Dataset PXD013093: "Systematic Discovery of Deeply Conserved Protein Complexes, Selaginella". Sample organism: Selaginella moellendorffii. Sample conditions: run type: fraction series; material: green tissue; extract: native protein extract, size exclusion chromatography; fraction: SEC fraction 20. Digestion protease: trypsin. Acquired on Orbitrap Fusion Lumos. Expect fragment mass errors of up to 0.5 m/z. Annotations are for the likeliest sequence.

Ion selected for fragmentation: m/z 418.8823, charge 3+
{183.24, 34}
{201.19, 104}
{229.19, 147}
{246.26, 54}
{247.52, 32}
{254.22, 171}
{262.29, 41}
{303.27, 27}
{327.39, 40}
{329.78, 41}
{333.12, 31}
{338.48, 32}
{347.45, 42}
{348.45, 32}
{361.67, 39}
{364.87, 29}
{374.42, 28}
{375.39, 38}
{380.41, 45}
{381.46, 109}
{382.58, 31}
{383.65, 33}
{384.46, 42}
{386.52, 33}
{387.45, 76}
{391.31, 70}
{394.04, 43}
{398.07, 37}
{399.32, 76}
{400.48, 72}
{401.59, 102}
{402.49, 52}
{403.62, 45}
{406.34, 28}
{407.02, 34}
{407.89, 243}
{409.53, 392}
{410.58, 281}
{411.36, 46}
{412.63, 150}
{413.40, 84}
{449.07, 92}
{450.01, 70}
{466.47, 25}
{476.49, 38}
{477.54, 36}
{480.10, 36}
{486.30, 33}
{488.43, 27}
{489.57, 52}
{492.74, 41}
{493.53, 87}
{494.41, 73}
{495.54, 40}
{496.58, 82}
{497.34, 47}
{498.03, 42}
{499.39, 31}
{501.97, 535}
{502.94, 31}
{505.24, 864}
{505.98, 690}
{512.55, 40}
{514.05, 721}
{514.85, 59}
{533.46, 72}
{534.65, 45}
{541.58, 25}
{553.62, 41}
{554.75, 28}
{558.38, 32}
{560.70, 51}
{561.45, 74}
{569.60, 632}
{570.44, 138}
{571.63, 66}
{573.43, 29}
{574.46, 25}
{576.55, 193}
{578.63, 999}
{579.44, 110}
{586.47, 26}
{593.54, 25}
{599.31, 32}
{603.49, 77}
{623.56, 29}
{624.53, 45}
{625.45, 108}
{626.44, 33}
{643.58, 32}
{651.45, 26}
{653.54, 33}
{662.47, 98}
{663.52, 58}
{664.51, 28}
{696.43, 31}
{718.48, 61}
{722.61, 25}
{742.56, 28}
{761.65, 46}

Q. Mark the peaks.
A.
- 578.63: y10(2+)
- 514.05: y9(2+)
- 229.19: b2
- 381.46: y7(2+)
- 201.19: a2
- 662.47: y6

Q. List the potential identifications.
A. VEQHVEDALSK
Estimated confidence: 90%
Alternatives: none

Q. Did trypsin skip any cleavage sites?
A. Count: 0.

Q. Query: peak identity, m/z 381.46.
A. m/z 381.46 corresponds to y7(2+), i.e. the last 7 residues (VEDALSK), charge 2+.

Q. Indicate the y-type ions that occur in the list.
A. y6, y7, y9 and y10.

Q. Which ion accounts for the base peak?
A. At m/z 578.63 the ion is y10(2+), which denotes the last 10 residues (EQHVEDALSK), charge 2+.